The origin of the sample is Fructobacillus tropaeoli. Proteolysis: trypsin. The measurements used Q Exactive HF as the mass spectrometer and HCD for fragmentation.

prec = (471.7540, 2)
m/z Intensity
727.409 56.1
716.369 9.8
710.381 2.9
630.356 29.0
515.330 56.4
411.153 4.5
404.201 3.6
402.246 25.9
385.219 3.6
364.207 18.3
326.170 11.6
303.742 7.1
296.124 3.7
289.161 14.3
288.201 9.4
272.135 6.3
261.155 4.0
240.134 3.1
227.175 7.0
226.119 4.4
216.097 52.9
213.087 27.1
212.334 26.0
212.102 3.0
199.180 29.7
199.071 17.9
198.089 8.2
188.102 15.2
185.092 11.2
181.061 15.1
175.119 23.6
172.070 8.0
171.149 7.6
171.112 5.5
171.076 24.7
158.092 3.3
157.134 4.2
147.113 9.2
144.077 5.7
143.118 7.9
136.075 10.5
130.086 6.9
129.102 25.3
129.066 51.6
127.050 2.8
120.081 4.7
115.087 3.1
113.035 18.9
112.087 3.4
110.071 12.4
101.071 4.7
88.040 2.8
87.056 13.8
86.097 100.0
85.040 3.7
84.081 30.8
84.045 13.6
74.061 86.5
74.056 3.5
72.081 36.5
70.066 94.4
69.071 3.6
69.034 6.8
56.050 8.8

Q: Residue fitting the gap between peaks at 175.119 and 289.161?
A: The observed gap, 114.042, agrees with the residue mass of asparagine (N), 114.043.

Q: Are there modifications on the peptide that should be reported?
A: The answer is no.

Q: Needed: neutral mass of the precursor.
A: With 1.00728 as the proton mass, (m/z − 1.00728) × 2 = 941.493 Da.

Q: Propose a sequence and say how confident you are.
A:
* TNPDLLNR (0.99)

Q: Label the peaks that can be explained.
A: 70.066 = imm. P, 74.061 = a1, 86.097 = imm. L/I, 87.056 = imm. N, 88.040 = imm. D, 112.087 = imm. R-NH3, 158.092 = y1-NH3, 175.119 = y1, 185.092 = int. PD-CO, 188.102 = a2, 198.089 = b2-H2O, 199.071 = b2-NH3, 199.180 = int. LL-CO, 212.102 = int. NP, 213.087 = int. PD, 216.097 = b2, 227.175 = int. LL, 272.135 = y2-NH3, 289.161 = y2, 296.124 = b3-NH3, 326.170 = int. PDL, 364.207 = y6++, 385.219 = y3-NH3, 402.246 = y3, 411.153 = b4-NH3, 515.330 = y4, 630.356 = y5, 710.381 = y6-NH3, 727.409 = y6

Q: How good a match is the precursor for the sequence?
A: The mass error is +0.4 ppm, as the calculated m/z is 471.7538.

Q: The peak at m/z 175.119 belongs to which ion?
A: mz=175.119; ion=y1; description=the last residue (R), charge 1+

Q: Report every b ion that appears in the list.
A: b2.

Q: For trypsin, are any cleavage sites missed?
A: No missed cleavages.